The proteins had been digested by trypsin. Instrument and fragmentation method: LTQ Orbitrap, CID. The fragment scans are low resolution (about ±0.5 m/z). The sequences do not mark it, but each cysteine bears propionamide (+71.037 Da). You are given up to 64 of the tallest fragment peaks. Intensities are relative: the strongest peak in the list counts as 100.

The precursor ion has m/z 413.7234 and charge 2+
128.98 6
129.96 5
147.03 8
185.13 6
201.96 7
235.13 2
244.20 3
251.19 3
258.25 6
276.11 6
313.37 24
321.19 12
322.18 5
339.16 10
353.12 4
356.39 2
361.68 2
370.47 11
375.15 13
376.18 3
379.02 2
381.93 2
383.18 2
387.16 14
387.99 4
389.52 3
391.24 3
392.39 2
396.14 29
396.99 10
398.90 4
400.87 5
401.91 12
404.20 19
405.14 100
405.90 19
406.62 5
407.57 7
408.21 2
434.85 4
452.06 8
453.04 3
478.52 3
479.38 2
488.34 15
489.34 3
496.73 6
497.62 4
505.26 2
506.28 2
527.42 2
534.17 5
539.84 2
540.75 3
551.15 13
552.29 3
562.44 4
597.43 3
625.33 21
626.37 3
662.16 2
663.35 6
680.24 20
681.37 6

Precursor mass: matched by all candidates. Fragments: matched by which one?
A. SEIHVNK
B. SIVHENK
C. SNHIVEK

Option C, SNHIVEK.

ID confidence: secure
Peak identities:
mz,ion
147.03,y1
201.96,b2
276.11,y2
313.37,y5++
321.19,b3-H2O
339.16,b3
370.47,y6++
375.15,y3
376.18,y3 13C
405.14,prec-H2O++
452.06,b4
453.04,b4 13C
488.34,y4
489.34,y4 13C
534.17,b5-NH3
551.15,b5
552.29,b5 13C
625.33,y5
626.37,y5 13C
662.16,b6-H2O
680.24,b6
681.37,b6 13C